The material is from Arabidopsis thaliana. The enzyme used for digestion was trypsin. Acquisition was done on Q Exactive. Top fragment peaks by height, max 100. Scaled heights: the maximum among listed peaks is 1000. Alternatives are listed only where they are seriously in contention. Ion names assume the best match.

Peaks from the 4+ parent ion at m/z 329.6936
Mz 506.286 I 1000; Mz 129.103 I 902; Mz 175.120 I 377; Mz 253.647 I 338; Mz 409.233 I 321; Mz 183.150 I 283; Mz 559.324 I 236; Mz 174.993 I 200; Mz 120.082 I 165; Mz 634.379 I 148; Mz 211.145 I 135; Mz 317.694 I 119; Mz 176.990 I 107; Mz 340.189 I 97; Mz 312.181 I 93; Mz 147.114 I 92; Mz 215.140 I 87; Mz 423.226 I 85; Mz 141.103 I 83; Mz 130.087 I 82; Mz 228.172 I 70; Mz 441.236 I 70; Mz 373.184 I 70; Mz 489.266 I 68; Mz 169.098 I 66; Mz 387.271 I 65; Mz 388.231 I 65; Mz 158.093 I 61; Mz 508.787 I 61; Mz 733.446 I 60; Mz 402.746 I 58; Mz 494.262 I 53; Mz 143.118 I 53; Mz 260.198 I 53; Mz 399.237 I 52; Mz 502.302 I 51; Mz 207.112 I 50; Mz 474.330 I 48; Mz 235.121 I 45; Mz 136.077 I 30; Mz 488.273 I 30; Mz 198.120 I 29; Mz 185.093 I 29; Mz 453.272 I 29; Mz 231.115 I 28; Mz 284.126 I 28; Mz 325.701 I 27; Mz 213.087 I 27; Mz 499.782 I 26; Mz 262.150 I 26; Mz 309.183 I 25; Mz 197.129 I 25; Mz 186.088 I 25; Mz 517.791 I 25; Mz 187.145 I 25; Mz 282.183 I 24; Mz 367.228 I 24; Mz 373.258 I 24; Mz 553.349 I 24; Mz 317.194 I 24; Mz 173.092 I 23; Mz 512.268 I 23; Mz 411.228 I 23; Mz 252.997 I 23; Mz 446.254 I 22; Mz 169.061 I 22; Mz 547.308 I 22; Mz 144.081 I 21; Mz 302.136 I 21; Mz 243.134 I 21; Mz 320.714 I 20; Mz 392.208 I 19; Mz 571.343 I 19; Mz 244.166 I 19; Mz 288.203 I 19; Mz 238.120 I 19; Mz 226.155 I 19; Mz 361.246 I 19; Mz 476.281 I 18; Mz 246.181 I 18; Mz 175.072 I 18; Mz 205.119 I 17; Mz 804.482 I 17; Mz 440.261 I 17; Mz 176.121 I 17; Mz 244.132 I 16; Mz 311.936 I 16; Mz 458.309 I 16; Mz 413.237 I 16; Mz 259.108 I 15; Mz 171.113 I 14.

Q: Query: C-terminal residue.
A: Arginine [R].

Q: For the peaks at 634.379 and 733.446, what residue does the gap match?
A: Difference 99.067, in line with valine (V) (residue mass 99.068).

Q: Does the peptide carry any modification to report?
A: None.

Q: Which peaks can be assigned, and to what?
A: 175.12 is y1, 312.18 is y2, 409.23 is y3, 205.12 is y3(2+), 506.29 is y4, 253.65 is y4(2+), 634.38 is y5, 317.69 is y5(2+), 733.45 is y6, 367.23 is y6(2+), 804.48 is y7, 402.75 is y7(2+), 453.27 is y8(2+), 517.79 is y9(2+), 311.94 is y11(4+), 169.10 is b2, 282.18 is b3, 411.23 is b4, 512.27 is b5, 158.09 is y1-NH3, 392.21 is y3-NH3, 488.27 is y4-H2O, 489.27 is y4-NH3, 309.18 is y5-NH3(2+), 508.79 is y9-H2O(2+), 494.26 is b5-H2O, 141.10 is a2, 143.12 is internal-AV-CO, 171.11 is internal-AV, 173.09 is internal-TA, 183.15 is internal-PI-CO, 211.15 is internal-PI, 215.14 is internal-IE-CO, 226.16 is internal-KP, 228.17 is internal-VK, 235.12 is internal-PH, 243.13 is internal-IE, 284.13 is internal-ETA-H2O, 302.14 is internal-ETA, 340.19 is internal-PIE, 441.24 is internal-PIET, 176.12 is y1 iso1

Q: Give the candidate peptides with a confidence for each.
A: APIETAVKPPHR
Conf.: 99%
Could also be: none found